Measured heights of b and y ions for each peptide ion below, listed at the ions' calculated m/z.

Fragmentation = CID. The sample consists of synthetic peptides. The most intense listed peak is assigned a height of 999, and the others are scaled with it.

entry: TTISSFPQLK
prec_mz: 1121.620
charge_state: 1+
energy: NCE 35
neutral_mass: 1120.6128
mass: [316.1867,388.2554,403.2187,485.3082,490.2508,632.3766,637.3192,719.4086,734.3719,806.4407,862.4305,919.5247,975.5146,1020.5724]
I: [1,9,4,999,4,129,19,167,4,240,15,95,61,15]
annotation: ["b3","y3","b4","y4","b5","y5","b6","y6","b7","y7","b8","y8","b9","y9"]

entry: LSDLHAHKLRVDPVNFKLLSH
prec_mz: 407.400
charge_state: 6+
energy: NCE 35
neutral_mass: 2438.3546
mass: [122.0580,156.0768,178.6001,201.1234,235.1421,243.1088,248.8183,258.8013,283.6503,286.8326,299.1896,301.4996,316.1503,319.1689,319.8554,339.1943,352.2063,356.1928,372.7238,387.6983,390.5486,424.2508,429.7452,451.7458,462.5931,469.2769,479.2794,508.2878,513.2998,527.8058,527.9669,555.9982,565.9811,566.2933,585.3193,586.3384,597.3719,625.3635,635.8726,637.3304,693.3860,695.3970,741.9124,744.4403,747.0868,762.1024,769.4461,774.3893,776.0975,791.4467,848.4681,858.4832,957.5516,986.0498,1054.6044]
I: [1,37,2,13,27,22,1,3,9,5,15,18,37,1,9,6,11,34,32,52,16,9,218,19,234,134,23,4,54,999,999,17,37,37,4,6,19,6,1,10,11,7,2,6,1,1,1,1,1,14,15,16,1,1,1]
annotation: ["y2++","y1","y3++","b2","y4++","y2","y6+++","b7+++","b5++","y7+++","y5++","b8+++","b3","b6++","y8+++","b9+++","y9+++","y3","y6++","b7++","y10+++","b11+++","y7++","b8++","b12+++","y4","y8++","b9++","y13+++","y9++","b14+++","y14+++","b15+++","b5","y10++","b10++","y5","y16+++","b11++","b6","b12++","b18+++","b13++","y6","y19+++","b20+++","y13++","b7","y20+++","b14++","b15++","y7","y8","b17++","y9"]

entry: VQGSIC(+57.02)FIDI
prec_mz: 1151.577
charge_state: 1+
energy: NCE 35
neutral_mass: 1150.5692
mass: [360.2129,485.2718,507.2813,645.3025,667.3120,780.3961,792.3709,905.4550,924.4495,1020.4819,1052.5081]
I: [12,13,6,139,298,57,211,720,221,999,47]
annotation: ["y3","b5","y4","b6","y5","y6","b7","b8","y8","b9","y9"]

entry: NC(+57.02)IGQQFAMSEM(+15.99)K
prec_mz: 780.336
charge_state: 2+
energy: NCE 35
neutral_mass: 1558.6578
mass: [275.0808,294.1482,388.1649,423.1908,430.1880,445.1864,494.2173,510.2228,558.2466,573.2449,586.7574,641.2633,643.2994,701.3035,712.3004,723.3147,848.3719,859.3688,919.4091,987.4274,1050.4496,1115.4860,1137.4816,1172.5074,1266.5242,1285.5916,1413.5596]
I: [178,81,255,53,4,48,7,549,18,56,8,327,118,101,310,143,106,374,90,252,262,138,61,999,55,421,45]
annotation: ["b2","y2","b3","y3","y7++","b4","y8++","y4","y9++","b5","y10++","y5","y11++","b6","y6","y12++","b7","y7","b8","y8","b9","y9","b10","y10","b11","y11","b12"]

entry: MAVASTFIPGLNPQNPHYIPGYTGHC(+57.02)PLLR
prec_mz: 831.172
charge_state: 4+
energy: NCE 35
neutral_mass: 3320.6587
mass: [288.2030,302.1533,372.8588,373.1904,391.8660,398.2184,401.2871,426.7291,460.2224,477.2529,498.3398,516.2660,558.7845,561.2701,561.9523,587.2953,594.3032,632.3176,635.8217,658.3705,675.0037,692.3637,707.3547,708.3385,745.3690,773.8954,783.0637,795.4294,821.4226,834.4218,842.4249,852.4509,872.1165,888.4485,888.7725,890.9512,918.4753,947.9727,953.4985,954.8218,975.4968,983.8325,1007.5115,1012.0020,1012.1616,1026.5222,1040.5343,1049.8563,1060.5283,1064.2134,1088.5809,1103.5593,1116.5619,1117.5498,1173.5834,1185.0909,1202.6025,1202.6238,1235.6149,1251.1290,1270.6361,1299.6765,1307.6710,1332.6550,1383.7202,1510.7637,1517.7388,1541.7781,1546.7834,1683.8424,1780.8951]
I: [3,48,70,70,3,35,8,17,14,6,41,6,24,38,19,3,19,15,162,62,7,35,151,127,207,16,76,46,223,163,20,57,999,5,5,130,12,20,44,240,2,369,243,17,17,3,46,11,299,12,36,2,30,92,28,6,45,45,4,265,285,1,8,1,31,2,1,2,9,1,3]
annotation: ["y2","b3","y9+++","b4","y10+++","y6++","y3","y7++","b5","y8++","y4","y13+++","y9++","b6","y14+++","y10++","y15+++","y16+++","y11++","y5","y17+++","y12++","y18+++","b7","y19+++","y13++","y20+++","y6","b8","y22+++","y14++","y7","y23+++","b17++","b25+++","y15++","b9","y16++","y8","y25+++","b10","y26+++","y27+++","y17++","b28+++","b19++","y28+++","b29+++","y18++","y29+++","b11","b21++","y9","y19++","y10","b22++","y21++","b12","b23++","y22++","y11","b13","y23++","b25++","y12","y27++","b28++","b15","y13","y14","y15"]